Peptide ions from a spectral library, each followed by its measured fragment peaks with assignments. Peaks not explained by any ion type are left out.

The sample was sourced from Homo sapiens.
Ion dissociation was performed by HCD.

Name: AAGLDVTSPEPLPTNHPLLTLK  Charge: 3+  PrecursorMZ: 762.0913
mz 110.072 abund 7 = Imm-H
mz 115.087 abund 18 = a2
mz 129.103 abund 13 = y1-H2O
mz 130.086 abund 8 = y1-NH3
mz 143.082 abund 31 = b2
mz 143.118 abund 23 = internal GL-CO
mz 147.113 abund 21 = y1
mz 171.113 abund 19 = internal GL
mz 183.149 abund 24 = internal PL-CO
mz 185.092 abund 8 = internal SP
mz 187.108 abund 12 = internal DV-CO
mz 199.108 abund 18 = internal PT
mz 200.103 abund 63 = b3
mz 201.123 abund 7 = internal VT
mz 211.144 abund 21 = internal PL
mz 215.103 abund 9 = internal DV
mz 227.103 abund 53 = internal PE
mz 242.150 abund 9 = internal AGL
mz 260.196 abund 12 = y2
mz 285.192 abund 41 = a4
mz 286.140 abund 44 = internal GLD
mz 298.139 abund 8 = internal DVT-H2O
mz 313.188 abund 14 = b4
mz 314.134 abund 13 = internal SPE
mz 316.152 abund 7 = internal DVT
mz 324.157 abund 13 = internal PEP
mz 357.177 abund 20 = internal AGLD
mz 361.244 abund 15 = y3
mz 409.247 abund 8 = internal PLPT
mz 410.201 abund 13 = b5-H2O
mz 428.212 abund 33 = b5
mz 437.240 abund 20 = internal PEPL
mz 499.287 abund 13 = a6
mz 527.284 abund 16 = b6
mz 567.338 abund 70 = y10++
mz 628.330 abund 6 = b7
mz 672.406 abund 98 = y12++
mz 684.466 abund 27 = y6
mz 727.918 abund 13 = y13-H2O++
mz 776.947 abund 7 = y14-NH3++
mz 785.454 abund 95 = y14++
mz 821.533 abund 7 = y7
mz 828.971 abund 42 = y15++
mz 879.493 abund 33 = y16++
mz 929.034 abund 10 = y17++
mz 986.542 abund 17 = y18++
mz 1133.670 abund 100 = y10
mz 1343.804 abund 48 = y12
mz 1569.906 abund 13 = y14
Probability: 0.99

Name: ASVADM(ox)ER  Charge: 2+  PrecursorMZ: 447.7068
mz 131.083 abund 11 = a2
mz 141.067 abund 3 = b2-H2O
mz 159.078 abund 14 = b2
mz 175.120 abund 5 = y1
mz 240.136 abund 20 = b3-H2O
mz 258.147 abund 7 = b3
mz 304.165 abund 3 = y2
mz 319.136 abund 3 = y5++
mz 368.671 abund 7 = y6++
mz 387.202 abund 9 = y3-CH4SO
mz 451.201 abund 11 = y3
mz 502.230 abund 15 = y4-CH4SO
mz 566.229 abund 37 = y4
mz 573.268 abund 48 = y5-CH4SO
mz 619.257 abund 2 = y5-H2O
mz 637.267 abund 100 = y5
mz 672.337 abund 18 = y6-CH4SO
mz 736.335 abund 26 = y6
mz 759.371 abund 4 = y7-CH4SO
mz 823.372 abund 6 = y7
Probability: 0.99

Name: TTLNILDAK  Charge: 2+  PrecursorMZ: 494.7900
mz 129.103 abund 26 = y1-H2O
mz 130.087 abund 51 = y1-NH3
mz 147.113 abund 27 = y1
mz 175.107 abund 59 = a2
mz 185.092 abund 32 = b2-H2O
mz 200.140 abund 20 = y2-H2O
mz 201.124 abund 6 = y2-NH3
mz 203.103 abund 50 = b2
mz 218.150 abund 55 = y2
mz 228.135 abund 36 = internal LN
mz 298.177 abund 22 = b3-H2O
mz 333.178 abund 27 = y3
mz 341.218 abund 18 = internal LNI
mz 446.260 abund 26 = y4
mz 456.249 abund 6 = internal NILD
mz 559.346 abund 25 = y5
mz 656.359 abund 7 = y6-NH3
mz 673.388 abund 67 = y6
mz 786.474 abund 100 = y7
mz 887.527 abund 7 = y8
Probability: 0.99

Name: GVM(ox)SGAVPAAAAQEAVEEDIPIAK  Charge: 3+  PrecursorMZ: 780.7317
mz 147.113 abund 11 = y1
mz 218.150 abund 12 = y2
mz 240.135 abund 3 = b3-CH4SO
mz 282.182 abund 6 = internal PIA
mz 304.134 abund 12 = b3
mz 329.146 abund 3 = internal AQE
mz 428.288 abund 100 = y4
mz 501.214 abund 8 = b6-H2O
mz 510.268 abund 8 = internal PAAAAQ
mz 519.224 abund 24 = b6
mz 541.373 abund 9 = y5
mz 554.295 abund 6 = b7-CH4SO
mz 618.292 abund 78 = b7
mz 656.399 abund 11 = y6
mz 785.439 abund 20 = y7
mz 853.440 abund 7 = y17-NH3++
mz 857.423 abund 4 = b10
mz 861.946 abund 28 = y17++
mz 862.454 abund 48 = y17++ iso1
mz 914.485 abund 45 = y8
mz 928.461 abund 9 = b11
mz 999.496 abund 6 = b12
mz 1013.544 abund 27 = y9
mz 1084.589 abund 22 = y10
mz 1213.637 abund 11 = y11
mz 1341.682 abund 7 = y12
mz 1412.729 abund 3 = y13
Probability: 0.99